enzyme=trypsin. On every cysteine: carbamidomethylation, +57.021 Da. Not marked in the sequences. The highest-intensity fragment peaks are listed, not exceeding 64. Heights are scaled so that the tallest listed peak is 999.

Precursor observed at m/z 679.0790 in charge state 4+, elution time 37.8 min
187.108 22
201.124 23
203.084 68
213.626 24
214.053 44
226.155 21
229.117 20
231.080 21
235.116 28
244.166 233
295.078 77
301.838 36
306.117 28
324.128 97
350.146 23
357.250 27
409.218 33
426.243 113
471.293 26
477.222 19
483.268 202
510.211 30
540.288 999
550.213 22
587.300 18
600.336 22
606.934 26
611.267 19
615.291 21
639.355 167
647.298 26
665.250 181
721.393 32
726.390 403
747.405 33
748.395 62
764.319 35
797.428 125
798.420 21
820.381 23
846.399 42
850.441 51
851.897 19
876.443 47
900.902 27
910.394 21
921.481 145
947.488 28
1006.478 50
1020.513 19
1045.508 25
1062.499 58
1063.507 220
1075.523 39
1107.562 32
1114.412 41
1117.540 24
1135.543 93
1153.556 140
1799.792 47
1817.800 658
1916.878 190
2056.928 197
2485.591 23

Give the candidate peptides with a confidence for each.
EGHWTKVDTVPHDAEDVASVGGPGPR
Certainty: secure

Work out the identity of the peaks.
* 426.243 = y4
* 213.626 = y4 2+
* 483.268 = y5
* 540.288 = y6
* 639.355 = y7
* 726.390 = y8
* 797.428 = y9
* 324.128 = b3
* 510.211 = b4
* 611.267 = b5
* 477.222 = b8 2+
* 1153.556 = b10
* 851.897 = b15 2+
* 1817.800 = b16
* 1916.878 = b17
* 409.218 = y4-NH3
* 306.117 = b3-H2O
* 1135.543 = b10-H2O
* 1799.792 = b16-H2O
* 900.902 = b16-NH3 2+
* 2056.928 = b19-H2O
* 187.108 = int SV
* 201.124 = int TV
* 350.146 = int PHD
* 665.250 = int PHDAED
Apparently also in the isolation window: M(ox)M(ox)GEEFENLPK (2+), giving y2 244.166, b2 295.078, y3 357.250, y4 471.293, y5 600.336, y6 747.405, y7 876.443